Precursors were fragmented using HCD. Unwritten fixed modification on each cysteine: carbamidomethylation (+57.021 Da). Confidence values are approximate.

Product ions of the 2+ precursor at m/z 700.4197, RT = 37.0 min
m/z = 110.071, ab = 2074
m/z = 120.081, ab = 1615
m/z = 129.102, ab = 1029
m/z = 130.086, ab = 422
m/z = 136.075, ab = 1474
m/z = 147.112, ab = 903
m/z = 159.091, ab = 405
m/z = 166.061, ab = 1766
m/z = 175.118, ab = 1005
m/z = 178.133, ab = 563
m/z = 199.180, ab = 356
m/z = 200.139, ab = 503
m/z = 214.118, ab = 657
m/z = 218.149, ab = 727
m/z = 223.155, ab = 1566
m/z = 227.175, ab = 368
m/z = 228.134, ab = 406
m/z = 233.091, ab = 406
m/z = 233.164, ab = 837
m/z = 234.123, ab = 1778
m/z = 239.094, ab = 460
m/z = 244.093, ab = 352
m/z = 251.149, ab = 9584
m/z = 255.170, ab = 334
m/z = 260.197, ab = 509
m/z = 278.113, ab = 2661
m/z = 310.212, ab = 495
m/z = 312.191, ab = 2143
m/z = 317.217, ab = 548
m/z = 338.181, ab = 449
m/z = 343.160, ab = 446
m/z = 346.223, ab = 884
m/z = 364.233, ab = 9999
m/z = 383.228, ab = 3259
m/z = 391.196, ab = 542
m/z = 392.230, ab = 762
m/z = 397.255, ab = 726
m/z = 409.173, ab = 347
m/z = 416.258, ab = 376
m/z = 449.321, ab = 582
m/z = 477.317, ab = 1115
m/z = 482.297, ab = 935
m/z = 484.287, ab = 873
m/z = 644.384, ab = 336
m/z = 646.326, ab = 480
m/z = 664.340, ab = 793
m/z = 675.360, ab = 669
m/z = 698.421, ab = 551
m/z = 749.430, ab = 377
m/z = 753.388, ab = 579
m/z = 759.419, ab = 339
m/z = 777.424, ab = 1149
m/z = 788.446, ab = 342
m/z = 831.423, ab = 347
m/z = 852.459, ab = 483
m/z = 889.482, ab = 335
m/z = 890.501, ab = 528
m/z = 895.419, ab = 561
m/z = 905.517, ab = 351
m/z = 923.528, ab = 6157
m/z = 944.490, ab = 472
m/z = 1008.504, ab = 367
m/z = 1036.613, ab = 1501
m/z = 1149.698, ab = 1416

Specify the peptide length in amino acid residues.
Its length is 12 residues.

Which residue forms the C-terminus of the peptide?
It is lysine (K).

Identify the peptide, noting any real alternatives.
LHLIPQTLSHLK - 99%

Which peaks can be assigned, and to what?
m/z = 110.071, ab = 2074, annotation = Imm-H
m/z = 120.081, ab = 1615, annotation = ?
m/z = 129.102, ab = 1029, annotation = y1-H2O
m/z = 130.086, ab = 422, annotation = y1-NH3
m/z = 136.075, ab = 1474, annotation = ?
m/z = 147.112, ab = 903, annotation = y1
m/z = 159.091, ab = 405, annotation = ?
m/z = 166.061, ab = 1766, annotation = ?
m/z = 175.118, ab = 1005, annotation = ?
m/z = 178.133, ab = 563, annotation = ?
m/z = 199.180, ab = 356, annotation = internal LI-CO
m/z = 200.139, ab = 503, annotation = ?
m/z = 214.118, ab = 657, annotation = ?
m/z = 218.149, ab = 727, annotation = ?
m/z = 223.155, ab = 1566, annotation = a2
m/z = 227.175, ab = 368, annotation = internal LI
m/z = 228.134, ab = 406, annotation = ?
m/z = 233.091, ab = 406, annotation = ?
m/z = 233.164, ab = 837, annotation = ?
m/z = 234.123, ab = 1778, annotation = ?
m/z = 239.094, ab = 460, annotation = ?
m/z = 244.093, ab = 352, annotation = ?
m/z = 251.149, ab = 9584, annotation = b2
m/z = 255.170, ab = 334, annotation = ?
m/z = 260.197, ab = 509, annotation = y2
m/z = 278.113, ab = 2661, annotation = ?
m/z = 310.212, ab = 495, annotation = ?
m/z = 312.191, ab = 2143, annotation = ?
m/z = 317.217, ab = 548, annotation = ?
m/z = 338.181, ab = 449, annotation = internal LSH
m/z = 343.160, ab = 446, annotation = ?
m/z = 346.223, ab = 884, annotation = b3-H2O
m/z = 364.233, ab = 9999, annotation = b3
m/z = 383.228, ab = 3259, annotation = ?
m/z = 391.196, ab = 542, annotation = ?
m/z = 392.230, ab = 762, annotation = ?
m/z = 397.255, ab = 726, annotation = y3
m/z = 409.173, ab = 347, annotation = ?
m/z = 416.258, ab = 376, annotation = ?
m/z = 449.321, ab = 582, annotation = a4
m/z = 477.317, ab = 1115, annotation = b4
m/z = 482.297, ab = 935, annotation = ?
m/z = 484.287, ab = 873, annotation = y4
m/z = 644.384, ab = 336, annotation = ?
m/z = 646.326, ab = 480, annotation = ?
m/z = 664.340, ab = 793, annotation = internal PQTLSH
m/z = 675.360, ab = 669, annotation = ?
m/z = 698.421, ab = 551, annotation = y6
m/z = 749.430, ab = 377, annotation = ?
m/z = 753.388, ab = 579, annotation = ?
m/z = 759.419, ab = 339, annotation = ?
m/z = 777.424, ab = 1149, annotation = ?
m/z = 788.446, ab = 342, annotation = ?
m/z = 831.423, ab = 347, annotation = ?
m/z = 852.459, ab = 483, annotation = ?
m/z = 889.482, ab = 335, annotation = ?
m/z = 890.501, ab = 528, annotation = ?
m/z = 895.419, ab = 561, annotation = ?
m/z = 905.517, ab = 351, annotation = y8-H2O
m/z = 923.528, ab = 6157, annotation = y8
m/z = 944.490, ab = 472, annotation = ?
m/z = 1008.504, ab = 367, annotation = ?
m/z = 1036.613, ab = 1501, annotation = y9
m/z = 1149.698, ab = 1416, annotation = y10

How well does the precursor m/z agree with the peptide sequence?
Compared with the calculated m/z (700.4246), the error amounts to -7.0 ppm.

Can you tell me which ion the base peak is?
The ion b3 accounts for m/z 364.233: the first 3 residues (LHL), charge 1+.

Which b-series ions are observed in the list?
b2, b3 and b4.